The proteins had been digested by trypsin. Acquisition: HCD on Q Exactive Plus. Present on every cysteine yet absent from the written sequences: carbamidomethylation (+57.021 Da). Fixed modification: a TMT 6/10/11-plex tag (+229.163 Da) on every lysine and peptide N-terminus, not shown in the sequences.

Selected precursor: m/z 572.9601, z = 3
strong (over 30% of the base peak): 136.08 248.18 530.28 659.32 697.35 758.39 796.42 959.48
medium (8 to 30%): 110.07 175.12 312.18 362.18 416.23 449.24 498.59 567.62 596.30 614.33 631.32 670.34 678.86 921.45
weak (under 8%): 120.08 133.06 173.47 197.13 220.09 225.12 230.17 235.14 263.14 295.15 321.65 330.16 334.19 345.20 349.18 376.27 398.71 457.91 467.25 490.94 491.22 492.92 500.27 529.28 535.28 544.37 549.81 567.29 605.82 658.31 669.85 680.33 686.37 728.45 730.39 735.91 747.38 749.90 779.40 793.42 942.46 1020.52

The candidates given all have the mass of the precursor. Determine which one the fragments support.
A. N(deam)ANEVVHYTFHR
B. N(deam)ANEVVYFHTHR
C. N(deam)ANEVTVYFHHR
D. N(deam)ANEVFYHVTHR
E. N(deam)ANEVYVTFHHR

Select E (N(deam)ANEVYVTFHHR). Matched b and y fragment ions: 9 for A, 11 for B, 11 for C, 8 for D and 17 for E.

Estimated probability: 0.98
Fragment matches: 175.12 y1, 312.18 y2, 449.24 y3, 225.12 y3++, 596.30 y4, 697.35 y5, 349.18 y5++, 796.42 y6, 398.71 y6++, 959.48 y7, 345.20 b1, 416.23 b2, 530.28 b3, 659.32 b4, 758.39 b5, 921.45 b6, 1020.52 b7, 295.15 y2-NH3, 680.33 y5-NH3, 942.46 y7-NH3, 631.32 a4, 730.39 a5, 235.14 internal VY-CO, 263.14 internal VY, 110.07 immonium H, 120.08 immonium F, 136.08 immonium Y, 230.17 whole tag